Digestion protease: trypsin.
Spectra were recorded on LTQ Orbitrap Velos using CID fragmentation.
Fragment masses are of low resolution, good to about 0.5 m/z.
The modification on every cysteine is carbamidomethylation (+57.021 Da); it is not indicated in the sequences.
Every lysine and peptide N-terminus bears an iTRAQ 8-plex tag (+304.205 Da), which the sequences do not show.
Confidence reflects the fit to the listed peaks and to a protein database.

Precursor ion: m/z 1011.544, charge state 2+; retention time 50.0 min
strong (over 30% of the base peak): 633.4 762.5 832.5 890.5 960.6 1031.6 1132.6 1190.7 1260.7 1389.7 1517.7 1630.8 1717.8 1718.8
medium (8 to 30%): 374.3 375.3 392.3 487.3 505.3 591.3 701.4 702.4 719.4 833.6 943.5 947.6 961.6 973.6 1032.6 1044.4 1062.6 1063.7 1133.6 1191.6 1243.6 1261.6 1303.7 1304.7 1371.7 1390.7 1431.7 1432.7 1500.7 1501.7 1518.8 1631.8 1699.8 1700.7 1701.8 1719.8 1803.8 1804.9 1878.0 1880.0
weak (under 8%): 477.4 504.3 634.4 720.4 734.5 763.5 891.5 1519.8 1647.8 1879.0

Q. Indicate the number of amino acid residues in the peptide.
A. 15 residues long.

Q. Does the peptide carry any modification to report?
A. None.

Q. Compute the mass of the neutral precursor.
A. First m/z − 1.00728, then × 2: 2021.073 Da.

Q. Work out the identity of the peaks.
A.
1031.6 → y9
1389.7 → y12
832.5 → y7
1132.6 → y10
1260.7 → y11
762.5 → b4
890.5 → b5
960.6 → y8
1630.8 → y14
633.4 → b3
1517.7 → y13
1190.7 → b8
1390.7 → y12 13C
1631.8 → y14 13C
1133.6 → y10 13C
591.3 → y5
1062.6 → b7
719.4 → y6
1243.6 → y11-NH3
1261.6 → y11 13C
833.6 → y7 13C
392.3 → b1
1500.7 → y13-NH3 or b11-H2O
1303.7 → b9
505.3 → b2
973.6 → b6-H2O
1032.6 → y9 13C
487.3 → b2-H2O
375.3 → y3
1304.7 → b9 13C
1191.6 → b8 13C
1431.7 → b10
961.6 → y8 13C
943.5 → y8-NH3
701.4 → y6-H2O
1371.7 → y12-H2O
1432.7 → b10 13C
1063.7 → b7 13C
891.5 → b5 13C
720.4 → y6 13C
763.5 → b4 13C
734.5 → a4
634.4 → b3 13C
504.3 → y4
1647.8 → b12
477.4 → a2

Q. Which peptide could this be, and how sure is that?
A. SLQEQTAQLQSELSR
Assignment confidence: firm, 99%

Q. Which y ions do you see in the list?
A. y3, y4, y5, y6, y7, y8, y9, y10, y11, y12, y13 and y14.

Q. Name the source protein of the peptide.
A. Nucleoprotein TPR (Tpr, F1MA98, Rattus norvegicus), residues 1512 to 1526.

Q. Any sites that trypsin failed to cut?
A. No missed cleavages.